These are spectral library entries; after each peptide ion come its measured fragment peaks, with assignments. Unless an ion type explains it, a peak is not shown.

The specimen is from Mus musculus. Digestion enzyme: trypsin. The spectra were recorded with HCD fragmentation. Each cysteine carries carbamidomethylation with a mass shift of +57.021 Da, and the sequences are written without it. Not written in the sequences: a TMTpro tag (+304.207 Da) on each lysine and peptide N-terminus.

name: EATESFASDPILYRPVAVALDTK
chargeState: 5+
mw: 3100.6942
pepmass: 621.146
msms:
  120.081: 999  # imm F
  183.150: 137  # int. PI-CO
  189.087: 50  # int. ES-CO
  191.118: 50  # int. FA-CO
  199.072: 53  # int. ES-H2O
  207.113: 160  # int. SF-CO
  211.145: 63  # int. PI
  217.082: 50  # int. ES
  219.113: 42  # int. FA
  229.119: 51  # int. LD
  235.108: 67  # int. SF
  276.688: 69  # y2++
  300.120: 46  # int. SDP
  325.196: 98  # y3-H2O++
  381.739: 57  # y4-H2O++
  434.258: 132  # b1
  451.321: 438  # y1
  505.293: 175  # b2
  552.369: 382  # y2
  588.333: 187  # b3-H2O
  606.344: 242  # b3
  649.386: 302  # y3-H2O
  667.396: 463  # y3
  735.386: 346  # b4
  759.954: 64  # y11-H2O++
  762.470: 106  # y4-H2O
  768.959: 50  # y11++
  780.481: 92  # y4
  804.408: 449  # b5-H2O
  816.496: 81  # y12-H2O++
  822.419: 375  # b5
  825.501: 55  # y12++
  833.508: 61  # y5-H2O
  851.519: 42  # y5
  921.564: 102  # y14-H2O++
  930.570: 85  # y14++
  969.487: 62  # b6
  1076.568: 75  # b17++
  1242.586: 106  # b9
Confidence in the match: confident, 99%

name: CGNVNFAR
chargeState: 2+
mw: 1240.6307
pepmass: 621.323
msms:
  120.081: 523  # imm F
  158.093: 196  # y1-NH3
  175.119: 999  # y1
  229.130: 229  # y2-NH3
  246.156: 97  # y2
  305.215: 193  # whole tag
  376.198: 120  # y3-NH3
  393.225: 138  # y3
  465.246: 219  # b1
  490.241: 260  # y4-NH3
  606.336: 73  # y5
  612.316: 88  # precursor-H2O++
  612.811: 110  # precursor-NH3++
  636.310: 565  # b3
  703.354: 132  # y6-NH3
  707.382: 158  # a4
  735.379: 389  # b4
  777.401: 401  # y7
  849.422: 680  # b5
  968.492: 78  # a6
  996.488: 269  # b6
  1067.528: 292  # b7
Confidence in the match: confident, 99%

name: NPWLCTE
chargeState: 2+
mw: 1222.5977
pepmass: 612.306
msms:
  148.060: 199  # y1
  159.092: 110  # imm W
  231.098: 139  # y2-H2O
  234.091: 144  # int. CT-CO
  244.075: 33  # int. CT-H2O
  246.127: 21  # int. LC-CO
  249.108: 402  # y2
  256.144: 59  # int. PW-CO
  262.086: 208  # int. CT
  274.122: 68  # int. LC
  284.140: 163  # int. PW
  305.214: 36  # whole tag
  391.128: 101  # y3-H2O
  391.263: 57  # a1
  397.223: 37  # int. PWL
  409.139: 189  # y3
  419.258: 999  # b1
  516.311: 218  # b2
  557.254: 20  # int. PWLC
  674.395: 325  # a3
  685.363: 21  # b3-NH3
  702.390: 873  # b3
  787.479: 177  # a4
  798.448: 22  # b4-NH3
  805.354: 24  # y6
  815.474: 685  # b4
  947.510: 69  # a5
  975.504: 146  # b5
Confidence in the match: confident, 99%

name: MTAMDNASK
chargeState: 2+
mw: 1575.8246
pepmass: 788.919
msms:
  305.214: 918  # whole tag
  408.261: 268  # a1
  436.255: 999  # b1
  451.320: 854  # y1
  537.302: 365  # b2
  538.352: 669  # y2
  608.340: 552  # b3
  609.391: 387  # y3
  723.433: 904  # y4
  739.381: 364  # b4
  838.460: 343  # y5
  854.407: 862  # b5
  968.455: 188  # b6
  1039.495: 199  # b7
  1141.583: 403  # y8
Confidence in the match: confident, 99%